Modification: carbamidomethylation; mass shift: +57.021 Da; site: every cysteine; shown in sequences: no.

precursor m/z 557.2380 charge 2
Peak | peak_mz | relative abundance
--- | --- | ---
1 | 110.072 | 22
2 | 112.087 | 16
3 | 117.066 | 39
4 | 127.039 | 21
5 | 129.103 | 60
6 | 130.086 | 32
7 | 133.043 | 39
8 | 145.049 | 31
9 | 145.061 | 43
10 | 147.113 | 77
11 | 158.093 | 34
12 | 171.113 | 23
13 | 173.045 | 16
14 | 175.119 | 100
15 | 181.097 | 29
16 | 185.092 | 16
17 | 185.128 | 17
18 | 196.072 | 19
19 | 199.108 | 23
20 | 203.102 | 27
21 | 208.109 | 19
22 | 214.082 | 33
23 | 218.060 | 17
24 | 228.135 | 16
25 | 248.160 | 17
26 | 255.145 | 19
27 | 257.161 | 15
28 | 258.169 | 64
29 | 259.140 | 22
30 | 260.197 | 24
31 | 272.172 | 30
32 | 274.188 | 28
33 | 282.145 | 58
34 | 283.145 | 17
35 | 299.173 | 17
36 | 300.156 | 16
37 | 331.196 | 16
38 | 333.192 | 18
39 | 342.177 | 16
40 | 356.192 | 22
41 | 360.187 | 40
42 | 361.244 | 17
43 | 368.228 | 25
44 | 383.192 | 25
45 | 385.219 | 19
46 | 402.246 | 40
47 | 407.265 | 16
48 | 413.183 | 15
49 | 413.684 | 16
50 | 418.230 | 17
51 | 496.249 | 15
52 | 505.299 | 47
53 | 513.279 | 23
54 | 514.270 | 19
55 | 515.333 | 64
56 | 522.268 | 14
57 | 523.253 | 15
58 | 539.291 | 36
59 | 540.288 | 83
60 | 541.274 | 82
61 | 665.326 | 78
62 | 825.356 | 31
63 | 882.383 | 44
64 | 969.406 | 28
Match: GSSGCCGSTLK (99%)
Formula: C41H72N14O18S2; Calculated monoisotopic mass: 1112.4590 Da; Precursor mass error: +2.2 ppm; Matched intensity: 32%
Assignments: 117.066 = a2, 129.103 = y1-H2O, 130.086 = y1-NH3, 133.043 = Imm-C(cam), 145.061 = b2, 147.113 = y1, 214.082 = b3-H2O, 260.197 = y2, 361.244 = y3, 413.183 = y7^2+, 413.684 = y7^2+ isotope, 505.299 = y5, 665.326 = y6, 825.356 = y7, 882.383 = y8, 969.406 = y9

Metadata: In terms of species, the sample is from Chlamydomonas reinhardtii. Recorded for this sample: strain: 21gr (CC-1690, mt+); genotype: wild type; material: cilia. Digest: trypsin. Instrument and fragmentation method: Q Exactive HF, HCD.